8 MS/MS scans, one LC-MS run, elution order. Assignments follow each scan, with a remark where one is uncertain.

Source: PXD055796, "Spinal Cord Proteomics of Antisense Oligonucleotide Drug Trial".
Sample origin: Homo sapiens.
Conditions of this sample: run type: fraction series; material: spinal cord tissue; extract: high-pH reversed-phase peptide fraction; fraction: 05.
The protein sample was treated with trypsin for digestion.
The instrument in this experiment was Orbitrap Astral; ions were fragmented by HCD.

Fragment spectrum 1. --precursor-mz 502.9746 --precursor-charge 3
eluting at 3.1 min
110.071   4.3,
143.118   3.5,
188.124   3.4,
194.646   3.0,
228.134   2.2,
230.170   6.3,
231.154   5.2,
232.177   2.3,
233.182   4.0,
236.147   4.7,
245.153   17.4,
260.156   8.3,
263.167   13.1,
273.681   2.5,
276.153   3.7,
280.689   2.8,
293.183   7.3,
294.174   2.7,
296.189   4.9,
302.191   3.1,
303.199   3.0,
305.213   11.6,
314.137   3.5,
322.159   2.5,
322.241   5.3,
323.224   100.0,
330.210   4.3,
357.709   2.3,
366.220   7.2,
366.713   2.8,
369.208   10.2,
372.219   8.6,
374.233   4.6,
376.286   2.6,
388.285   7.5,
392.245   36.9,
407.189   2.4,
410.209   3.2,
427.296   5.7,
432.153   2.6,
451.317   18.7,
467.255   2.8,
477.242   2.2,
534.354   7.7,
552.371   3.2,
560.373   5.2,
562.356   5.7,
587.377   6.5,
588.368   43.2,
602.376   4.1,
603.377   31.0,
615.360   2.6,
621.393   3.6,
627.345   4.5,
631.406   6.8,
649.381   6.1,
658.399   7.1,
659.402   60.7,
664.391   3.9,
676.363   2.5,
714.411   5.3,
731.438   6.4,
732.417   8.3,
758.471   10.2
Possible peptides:
1. [TMTpro]-SPVAVQST[Dehydrated]K[TMTpro] - 0.55
2. [TMTpro]-SPVAVQS[Dehydrated]TK[TMTpro] - 0.35
Identified fragments (first sequence):
mz,ion
659.402,b4
588.368,b3
392.245,b1
603.377,y3-H2O
451.317,y1
305.213,intact tag
758.471,b5
732.417,y4-NH3
534.354,y2
366.220,y4-H2O++
631.406,a4
731.438,y4-H2O
560.373,a3
621.393,y3
302.191,y3-H2O++
366.713,y4-NH3++
228.134,int. VQ

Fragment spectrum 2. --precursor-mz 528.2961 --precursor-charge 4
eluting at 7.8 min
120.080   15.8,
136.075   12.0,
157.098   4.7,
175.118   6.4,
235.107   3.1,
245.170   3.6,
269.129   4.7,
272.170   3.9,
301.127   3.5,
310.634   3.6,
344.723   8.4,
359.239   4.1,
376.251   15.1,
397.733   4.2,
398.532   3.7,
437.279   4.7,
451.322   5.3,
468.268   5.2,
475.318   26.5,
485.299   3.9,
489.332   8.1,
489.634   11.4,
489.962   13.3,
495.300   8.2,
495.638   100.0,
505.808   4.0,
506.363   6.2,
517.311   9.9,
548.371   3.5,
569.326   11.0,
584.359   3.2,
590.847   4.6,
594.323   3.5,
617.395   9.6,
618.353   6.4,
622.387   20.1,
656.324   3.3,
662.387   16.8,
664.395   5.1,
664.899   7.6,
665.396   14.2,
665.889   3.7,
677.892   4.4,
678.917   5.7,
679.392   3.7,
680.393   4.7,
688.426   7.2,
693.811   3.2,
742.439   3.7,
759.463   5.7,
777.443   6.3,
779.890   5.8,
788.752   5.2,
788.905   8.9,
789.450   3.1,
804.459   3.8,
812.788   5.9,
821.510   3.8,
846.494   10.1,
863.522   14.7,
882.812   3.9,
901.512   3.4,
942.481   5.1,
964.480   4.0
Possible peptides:
1. [TMTpro]-ALQAAYGASAPSVTSAALR as its M+1 isotope - 0.99
Identified fragments:
mz,ion
376.251,b1
136.075,immonium Y
517.311,y5
617.395,b3
489.332,b2
688.426,b4
175.118,y1
618.353,y6
759.463,b5
359.239,y3
804.459,y8
742.439,b5-NH3
594.323,y13++
901.512,y9

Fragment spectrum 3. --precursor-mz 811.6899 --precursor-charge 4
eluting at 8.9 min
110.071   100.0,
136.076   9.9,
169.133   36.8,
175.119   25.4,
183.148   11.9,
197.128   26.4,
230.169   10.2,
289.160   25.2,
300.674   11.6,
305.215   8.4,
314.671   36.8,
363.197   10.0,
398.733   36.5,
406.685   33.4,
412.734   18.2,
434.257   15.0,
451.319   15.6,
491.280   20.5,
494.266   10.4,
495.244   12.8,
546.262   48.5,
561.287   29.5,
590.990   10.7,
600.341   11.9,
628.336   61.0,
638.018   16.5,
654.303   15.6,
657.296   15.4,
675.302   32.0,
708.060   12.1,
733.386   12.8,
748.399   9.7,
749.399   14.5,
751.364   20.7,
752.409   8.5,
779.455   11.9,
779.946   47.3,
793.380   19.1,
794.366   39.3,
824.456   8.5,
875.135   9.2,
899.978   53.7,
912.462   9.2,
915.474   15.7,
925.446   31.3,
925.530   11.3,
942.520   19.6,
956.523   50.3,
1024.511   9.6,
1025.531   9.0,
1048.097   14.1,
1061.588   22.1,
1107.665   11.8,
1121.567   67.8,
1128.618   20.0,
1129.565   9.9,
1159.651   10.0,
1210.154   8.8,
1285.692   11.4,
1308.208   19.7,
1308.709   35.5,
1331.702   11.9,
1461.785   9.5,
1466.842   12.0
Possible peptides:
1. [TMTpro]-EGHPVYPQLRPGYIPIPVLHEGAENR as its M+1 isotope - 0.99
Identified fragments:
mz,ion
110.071,immonium H
1121.567,y10
628.336,b3
899.978,b13++
956.523,b14++
546.262,y5
169.133,int. PV-CO
314.671,b3++
1308.709,y23++ M+1
406.685,y7++
675.302,y6
925.446,y8
561.287,y10++
197.128,int. PV
175.119,y1
289.160,y2
1061.588,b16++
491.280,b2
1128.618,y20++
1308.208,y23++
942.520,b23+++
412.734,b5++
638.018,b14+++
657.296,y6-H2O
434.257,b1
708.060,b16+++
600.341,a3
1331.702,y12
494.266,b6++
363.197,b4++
1159.651,b18++
136.076,immonium Y
1024.511,y9
1210.154,y21++
824.456,b5
305.215,intact tag

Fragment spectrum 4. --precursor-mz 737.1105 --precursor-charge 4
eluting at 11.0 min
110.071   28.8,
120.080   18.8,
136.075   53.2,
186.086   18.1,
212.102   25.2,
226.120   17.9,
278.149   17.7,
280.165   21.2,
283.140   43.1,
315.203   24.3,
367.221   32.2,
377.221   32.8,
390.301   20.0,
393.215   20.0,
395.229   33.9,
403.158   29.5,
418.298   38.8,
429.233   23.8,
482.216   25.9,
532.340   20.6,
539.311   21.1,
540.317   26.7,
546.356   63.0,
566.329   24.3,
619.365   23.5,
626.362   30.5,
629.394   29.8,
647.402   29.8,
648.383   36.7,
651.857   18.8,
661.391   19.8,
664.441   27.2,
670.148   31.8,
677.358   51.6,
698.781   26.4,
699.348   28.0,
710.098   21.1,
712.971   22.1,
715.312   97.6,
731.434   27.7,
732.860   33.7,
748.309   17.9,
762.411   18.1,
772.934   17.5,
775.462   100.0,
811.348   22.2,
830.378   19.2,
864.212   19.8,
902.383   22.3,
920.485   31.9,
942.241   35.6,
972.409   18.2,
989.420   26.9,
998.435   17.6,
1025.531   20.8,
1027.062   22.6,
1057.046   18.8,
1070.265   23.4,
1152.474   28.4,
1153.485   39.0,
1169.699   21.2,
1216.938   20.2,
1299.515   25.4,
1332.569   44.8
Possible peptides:
1. [TMTpro]-LQTQPPSLPGQPPM[Oxidation]YSGTFDC[Carbamidomethyl]FR as its M+1 isotope - 0.90
2. [TMTpro]-LQTQPPSLP[Oxidation]GQPPMYSGTFDC[Carbamidomethyl]FR as its M+1 isotope - 0.05
Identified fragments (first sequence):
mz,ion
775.462,b4
546.356,b2
136.075,immonium Y
1332.569,y11-CH4SO
283.140,int. PGQ
1153.485,y9 M+1
418.298,b1
395.229,int. PPSL
629.394,b3-H2O
647.402,b3
1152.474,y9
989.420,y8
698.781,y11++
482.216,y3
1299.515,y10
902.383,y7
811.348,y13++
1169.699,b8
390.301,a1
120.080,immonium F

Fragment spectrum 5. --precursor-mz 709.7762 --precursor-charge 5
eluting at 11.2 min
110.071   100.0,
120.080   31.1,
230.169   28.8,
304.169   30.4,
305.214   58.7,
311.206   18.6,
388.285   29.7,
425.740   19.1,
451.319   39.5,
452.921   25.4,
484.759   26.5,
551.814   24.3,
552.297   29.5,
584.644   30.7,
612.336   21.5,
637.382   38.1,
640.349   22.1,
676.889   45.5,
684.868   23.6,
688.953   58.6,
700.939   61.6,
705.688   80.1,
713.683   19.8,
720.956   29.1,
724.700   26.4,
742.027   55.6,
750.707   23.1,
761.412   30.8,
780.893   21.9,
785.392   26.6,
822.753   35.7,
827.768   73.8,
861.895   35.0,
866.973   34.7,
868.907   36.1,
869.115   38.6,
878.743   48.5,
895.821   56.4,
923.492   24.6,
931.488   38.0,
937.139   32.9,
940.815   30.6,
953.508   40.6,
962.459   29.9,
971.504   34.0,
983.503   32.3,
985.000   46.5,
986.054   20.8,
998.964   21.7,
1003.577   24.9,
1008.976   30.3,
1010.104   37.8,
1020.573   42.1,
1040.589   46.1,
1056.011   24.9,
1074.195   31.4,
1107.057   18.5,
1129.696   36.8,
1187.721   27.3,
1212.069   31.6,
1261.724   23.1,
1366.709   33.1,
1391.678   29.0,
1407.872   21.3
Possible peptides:
1. [TMTpro]-MC[Carbamidomethyl]TLIDK[TMTpro]FDEHDGPVRGIDFHK[TMTpro] as its M+2 isotope - 0.40
2. another sequence or form - 0.60
Identified fragments:
mz,ion
110.071,immonium H
305.214,intact tag
1020.573,y6
451.319,y1
931.488,b10++
866.973,b9++
120.080,immonium F
923.492,b5
425.740,y4++

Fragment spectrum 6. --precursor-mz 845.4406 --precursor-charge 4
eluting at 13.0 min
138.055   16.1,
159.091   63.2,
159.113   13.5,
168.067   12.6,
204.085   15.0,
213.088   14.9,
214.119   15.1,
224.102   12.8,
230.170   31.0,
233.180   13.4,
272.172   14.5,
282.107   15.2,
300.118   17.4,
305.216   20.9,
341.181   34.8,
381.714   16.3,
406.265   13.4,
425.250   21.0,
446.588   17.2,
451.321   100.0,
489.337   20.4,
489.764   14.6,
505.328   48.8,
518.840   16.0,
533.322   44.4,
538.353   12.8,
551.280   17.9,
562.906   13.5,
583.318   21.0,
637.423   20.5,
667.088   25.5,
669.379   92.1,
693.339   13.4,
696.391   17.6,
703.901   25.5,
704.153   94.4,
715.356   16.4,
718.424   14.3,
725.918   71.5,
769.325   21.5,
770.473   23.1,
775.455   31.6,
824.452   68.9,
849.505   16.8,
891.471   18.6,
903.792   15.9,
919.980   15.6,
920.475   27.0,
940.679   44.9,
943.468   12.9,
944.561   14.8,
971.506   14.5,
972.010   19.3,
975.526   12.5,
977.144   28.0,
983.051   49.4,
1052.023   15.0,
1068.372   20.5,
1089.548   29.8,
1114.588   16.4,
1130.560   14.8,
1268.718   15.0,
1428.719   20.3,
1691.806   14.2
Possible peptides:
1. [TMTpro]-EVYQPGSVLDFPRRPPWSYEMSK[TMTpro] as its M+2 isotope - 0.60
2. [TMTpro]-EVYQ[Deamidated]PGSVLDFPRRPPWSYEMSK[TMTpro] as its M+1 isotope - 0.15
3. another sequence or form - 0.25
Identified fragments (first sequence):
mz,ion
451.321,y1
824.452,b4
159.091,immonium W
505.328,a2
533.322,b2
341.181,int. PGSV
305.216,intact tag
1428.719,y9
696.391,b3
406.265,a1
538.353,y2

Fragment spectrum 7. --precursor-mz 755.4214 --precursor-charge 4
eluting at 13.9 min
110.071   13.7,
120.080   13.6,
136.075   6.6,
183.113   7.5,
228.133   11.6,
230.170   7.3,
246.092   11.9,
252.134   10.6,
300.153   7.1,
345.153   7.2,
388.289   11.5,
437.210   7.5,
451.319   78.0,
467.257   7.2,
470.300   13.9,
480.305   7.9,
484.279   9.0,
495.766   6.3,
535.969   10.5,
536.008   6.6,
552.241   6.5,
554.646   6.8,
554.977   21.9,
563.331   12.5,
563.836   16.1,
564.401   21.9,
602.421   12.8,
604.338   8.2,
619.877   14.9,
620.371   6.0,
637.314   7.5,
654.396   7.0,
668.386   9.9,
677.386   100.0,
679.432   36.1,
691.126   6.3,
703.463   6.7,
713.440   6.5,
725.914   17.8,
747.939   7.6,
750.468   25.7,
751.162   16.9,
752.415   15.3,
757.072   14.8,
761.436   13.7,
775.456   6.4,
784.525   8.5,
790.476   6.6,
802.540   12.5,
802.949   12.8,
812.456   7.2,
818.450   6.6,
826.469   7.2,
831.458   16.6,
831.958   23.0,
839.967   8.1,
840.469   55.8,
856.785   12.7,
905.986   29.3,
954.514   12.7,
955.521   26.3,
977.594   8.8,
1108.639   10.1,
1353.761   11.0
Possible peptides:
1. [TMTpro]-VVVTVHGEIDPATGMVMNLADLK[TMTpro] as its M+1 isotope - 0.99
Identified fragments:
mz,ion
677.386,b10++
451.319,y1
840.469,b14++
679.432,y3
905.986,b15++
955.521,b16++
750.468,y4
831.958,b14-H2O++ M+1
564.401,y2
725.914,b11++
831.458,b14-H2O++
563.836,b8++ M+1
752.415,b12-H2O++
619.877,b9++
470.300,b6++
761.436,b12++
110.071,immonium H
602.421,b3
802.949,b13-H2O++
802.540,b5
563.331,b8++
246.092,int. MN
228.133,int. NL
1353.761,b10
1108.639,y7
668.386,b10-H2O++
977.594,y6
784.525,b5-H2O
300.153,int. GEI
703.463,b4

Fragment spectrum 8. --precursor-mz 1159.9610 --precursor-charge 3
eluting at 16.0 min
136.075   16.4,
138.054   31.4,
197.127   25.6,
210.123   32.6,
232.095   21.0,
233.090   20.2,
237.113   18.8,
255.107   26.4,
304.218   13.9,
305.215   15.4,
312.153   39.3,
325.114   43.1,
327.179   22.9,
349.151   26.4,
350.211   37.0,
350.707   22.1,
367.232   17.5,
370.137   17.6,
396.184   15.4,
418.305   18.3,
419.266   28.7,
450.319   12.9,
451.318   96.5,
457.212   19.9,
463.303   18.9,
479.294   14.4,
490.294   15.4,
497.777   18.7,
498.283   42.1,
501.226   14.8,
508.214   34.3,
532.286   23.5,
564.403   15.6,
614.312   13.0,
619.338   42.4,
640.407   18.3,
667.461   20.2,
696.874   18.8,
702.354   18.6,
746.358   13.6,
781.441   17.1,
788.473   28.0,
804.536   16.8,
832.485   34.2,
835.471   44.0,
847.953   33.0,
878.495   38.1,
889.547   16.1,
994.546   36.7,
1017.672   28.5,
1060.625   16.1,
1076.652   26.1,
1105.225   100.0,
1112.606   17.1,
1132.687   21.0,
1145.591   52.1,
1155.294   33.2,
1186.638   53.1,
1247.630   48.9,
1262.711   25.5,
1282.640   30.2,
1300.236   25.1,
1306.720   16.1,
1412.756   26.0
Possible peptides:
1. [TMTpro]-NAEVLYSIESGNIGNSFMIDPVLGSIK[TMTpro] as its M+2 isotope - 0.85
2. another sequence or form - 0.15
Identified fragments:
mz,ion
451.318,y1
619.338,b3
994.546,b6
1132.687,y8
136.075,immonium Y
564.403,y2
490.294,b2
305.215,intact tag